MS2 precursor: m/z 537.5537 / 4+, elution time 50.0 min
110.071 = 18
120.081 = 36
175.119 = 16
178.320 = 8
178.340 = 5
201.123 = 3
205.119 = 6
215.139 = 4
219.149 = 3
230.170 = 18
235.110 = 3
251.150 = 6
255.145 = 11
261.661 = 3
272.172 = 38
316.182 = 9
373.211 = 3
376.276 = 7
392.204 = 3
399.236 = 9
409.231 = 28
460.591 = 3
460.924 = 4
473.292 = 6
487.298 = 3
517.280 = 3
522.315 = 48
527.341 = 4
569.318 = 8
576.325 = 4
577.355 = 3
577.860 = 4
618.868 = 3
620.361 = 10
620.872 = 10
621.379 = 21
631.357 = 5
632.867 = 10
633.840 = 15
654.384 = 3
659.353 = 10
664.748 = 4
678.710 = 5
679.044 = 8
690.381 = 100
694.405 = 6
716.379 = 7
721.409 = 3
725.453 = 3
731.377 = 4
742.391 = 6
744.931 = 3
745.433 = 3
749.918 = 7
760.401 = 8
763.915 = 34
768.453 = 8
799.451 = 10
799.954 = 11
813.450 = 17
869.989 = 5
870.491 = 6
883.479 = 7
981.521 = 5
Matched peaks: 690.381: b9(2+), 522.315: y4, 272.172: y2, 120.081: immonium F, 763.915: b10(2+), 409.231: y3, 621.379: y5, 230.170: tag ion, 110.071: immonium H, 813.450: b11(2+), 175.119: y1, 255.145: y2-NH3, 659.353: b5, 620.361: internal FK[TMT6plex]D, 632.867: b8(2+), 620.872: y8(2+), 399.236: b3, 760.401: b6, 679.044: y14(3+) 13C, 768.453: y6, 883.479: y7, 205.119: y3(2+), 473.292: internal K[TMT6plex]D, 251.150: internal LH, 694.405: y9(2+), 742.391: b6-H2O, 870.491: b12(2+) 13C, 678.710: y14(3+), 981.521: internal PYTFK[TMT6plex]D, 631.357: a5, 869.989: b12(2+), 215.139: a2, 460.924: b9(3+) 13C, 261.661: y4(2+), 745.433: y10(2+) 13C, 744.931: y10(2+), 721.409: internal TFK[TMT6plex]D, 392.204: y3-NH3, 460.591: b9(3+)
Peptide call: LERPYTFK[TMT6plex]DFVLHPR
Probability correct: 99%
Mods: a TMT 6/10/11-plex tag on K8; Precursor error: -1.6 ppm; Intensity explained: 80%; Protein match: E3 ubiquitin-protein ligase NEDD4 (NEDD4, P46934); Organism: Homo sapiens

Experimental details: The origin of the sample is Homo sapiens. Sample conditions: material: cultured cells. Peptides were produced with trypsin as the protease. Instrument: Orbitrap Fusion Lumos; fragmentation: HCD.